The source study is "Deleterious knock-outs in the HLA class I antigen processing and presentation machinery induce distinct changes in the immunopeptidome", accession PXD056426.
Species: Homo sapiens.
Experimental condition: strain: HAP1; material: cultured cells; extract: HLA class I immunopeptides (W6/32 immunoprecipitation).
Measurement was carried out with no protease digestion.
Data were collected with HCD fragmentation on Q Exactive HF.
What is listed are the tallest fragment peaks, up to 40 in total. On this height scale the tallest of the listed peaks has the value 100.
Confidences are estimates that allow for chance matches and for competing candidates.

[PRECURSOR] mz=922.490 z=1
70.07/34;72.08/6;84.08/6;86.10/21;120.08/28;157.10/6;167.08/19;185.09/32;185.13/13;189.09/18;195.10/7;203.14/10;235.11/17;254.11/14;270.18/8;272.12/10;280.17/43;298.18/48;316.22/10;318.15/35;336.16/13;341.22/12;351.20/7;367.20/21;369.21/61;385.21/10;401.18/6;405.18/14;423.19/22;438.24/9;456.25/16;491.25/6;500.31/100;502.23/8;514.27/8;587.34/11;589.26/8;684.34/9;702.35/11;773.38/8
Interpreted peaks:
y2 +AL 203.14
y3 +L 316.22
y5 +PS 500.31
y6 +S 587.34
b2 +ST 189.09
b3 +F 336.16
b4 +S 423.19
y2-H2O 185.13
b4-H2O 405.18
b5-H2O 502.23
b6-H2O 589.26
b7-H2O 702.35
b8-H2O 773.38
internal SP-CO 157.10
internal SP-H2O 167.08
internal SP 185.09
internal FS 235.11
internal SPS-H2O 254.11
internal SPS 272.12
internal PSL-H2O 280.17
internal PSL 298.18
internal PSLA 369.21
internal SPSL 385.21
imm P 70.07
imm L/I 86.10
imm F 120.08
Best match: STFSPSLAL (prob. 0.99)
Intensity explained: 79%
Bonds covered: 5 of 8
Taxon: Homo sapiens
Observed mass: 921.483 Da
Stretches of unproven order: S1-T2, P5-S6, A8-L9